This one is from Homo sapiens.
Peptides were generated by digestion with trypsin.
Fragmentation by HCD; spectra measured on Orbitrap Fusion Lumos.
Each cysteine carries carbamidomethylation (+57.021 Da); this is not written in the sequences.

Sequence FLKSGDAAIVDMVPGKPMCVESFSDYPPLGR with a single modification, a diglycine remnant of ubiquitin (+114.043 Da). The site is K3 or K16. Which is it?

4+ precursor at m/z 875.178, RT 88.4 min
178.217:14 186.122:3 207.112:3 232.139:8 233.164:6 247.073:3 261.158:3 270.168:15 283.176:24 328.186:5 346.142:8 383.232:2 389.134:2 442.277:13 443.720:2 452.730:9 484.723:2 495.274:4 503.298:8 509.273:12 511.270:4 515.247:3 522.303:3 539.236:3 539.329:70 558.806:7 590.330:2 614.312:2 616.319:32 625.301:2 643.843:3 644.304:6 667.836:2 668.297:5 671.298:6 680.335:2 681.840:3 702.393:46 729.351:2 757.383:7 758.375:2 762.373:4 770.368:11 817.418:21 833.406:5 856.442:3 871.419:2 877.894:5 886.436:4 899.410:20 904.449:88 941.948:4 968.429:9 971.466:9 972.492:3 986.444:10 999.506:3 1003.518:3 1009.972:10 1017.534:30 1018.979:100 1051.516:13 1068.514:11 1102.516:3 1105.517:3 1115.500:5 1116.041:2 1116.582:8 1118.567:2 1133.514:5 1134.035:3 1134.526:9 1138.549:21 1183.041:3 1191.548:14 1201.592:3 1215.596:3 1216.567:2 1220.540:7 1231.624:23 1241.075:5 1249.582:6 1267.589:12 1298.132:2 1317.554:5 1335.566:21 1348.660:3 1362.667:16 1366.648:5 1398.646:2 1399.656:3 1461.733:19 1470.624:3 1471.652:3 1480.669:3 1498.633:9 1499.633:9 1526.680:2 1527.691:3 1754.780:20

Putting the modification on K3 matches b11++ at 616.319, b9 at 1017.534 and b13 at 1461.733; putting it on K16 does not. FLK[GG]SGDAAIVDMVPGKPMCVESFSDYPPLGR, with K3 as the site.

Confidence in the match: secure, 99%
Peak labels: internal GK at 186.12 | y2 at 232.14 | a2 at 233.16 | internal DM at 247.07 | b2 at 261.16 | y5++ at 270.17 | internal PGK at 283.18 | internal IVD at 328.19 | internal VDM at 346.14 | y4 at 442.28 | b8-H2O++ at 443.72 | b8++ at 452.73 | b3 at 503.30 | b9++ at 509.27 | internal PGKPM at 511.27 | y5-NH3 at 522.30 | y5 at 539.33 | b10++ at 558.81 | b4 at 590.33 | b11++ at 616.32 | y11-H2O++ at 625.30 | internal PGKPMC at 671.30 | b12++ at 681.84 | y6 at 702.39 | b6 at 762.37 | y7 at 817.42 | b7 at 833.41 | y15++ at 877.89 | b8-H2O at 886.44 | b8 at 904.45 | y16++ at 941.95 | y18-H2O++ at 1009.97 | b9 at 1017.53 | y18++ at 1018.98 | y9 at 1051.52 | y19++ at 1068.51 | b20++ at 1116.04 | y20++ at 1134.04 | y10 at 1138.55 | y21-NH3++ at 1183.04 | y21++ at 1191.55 | b11 at 1231.62 | y22++ at 1241.08 | y11-H2O at 1249.58 | y11 at 1267.59 | y12-H2O at 1348.66 | b12 at 1362.67 | y12 at 1366.65 | b25++ at 1398.65 | b13 at 1461.73 | b26-NH3++ at 1471.65 | y13 at 1526.68 | y13 isotope at 1527.69 | y15 at 1754.78